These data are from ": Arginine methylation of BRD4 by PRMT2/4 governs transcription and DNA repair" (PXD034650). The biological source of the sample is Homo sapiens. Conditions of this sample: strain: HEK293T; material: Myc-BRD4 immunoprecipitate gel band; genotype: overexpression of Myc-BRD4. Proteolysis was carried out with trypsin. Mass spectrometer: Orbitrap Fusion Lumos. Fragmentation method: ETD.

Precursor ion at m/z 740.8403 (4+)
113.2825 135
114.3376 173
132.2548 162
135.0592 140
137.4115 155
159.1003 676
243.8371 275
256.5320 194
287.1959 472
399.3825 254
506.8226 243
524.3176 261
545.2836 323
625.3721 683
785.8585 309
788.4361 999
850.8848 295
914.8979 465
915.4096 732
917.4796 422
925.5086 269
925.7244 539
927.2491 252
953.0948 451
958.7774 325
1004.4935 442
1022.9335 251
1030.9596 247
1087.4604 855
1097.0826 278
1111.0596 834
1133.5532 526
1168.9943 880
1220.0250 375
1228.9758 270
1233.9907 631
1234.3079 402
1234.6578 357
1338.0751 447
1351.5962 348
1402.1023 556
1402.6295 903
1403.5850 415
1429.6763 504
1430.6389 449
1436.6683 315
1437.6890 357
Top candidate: SKPPPTYESEEEDKC(cam)KPM(ox)SYEEKR
How sure: good
Modifications: carbamidomethylation on C15 and oxidation on M18
Explained intensity: 45%
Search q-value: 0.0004
From protein: Bromodomain-containing protein 4 (BRD4, O60885)
Protein positions: 593-616
Order not fixed by the main ion series: K2-P5, D13-Y20
Fragment assignments: 159.1003 z1 | 287.1959 z2 | 545.2836 z4 | 785.8585 z12^2 | 914.8979 z14^2 | 1022.9335 z16^2 | 1087.4604 z17^2 | 1168.9943 z18^2 | 953.0948 z23^3 | 524.3176 c5 | 625.3721 c6 | 788.4361 c7 | 917.4796 c8 | 1004.4935 c9 | 1133.5532 c10 | 1338.0751 c22^2 | 1402.1023 c23^2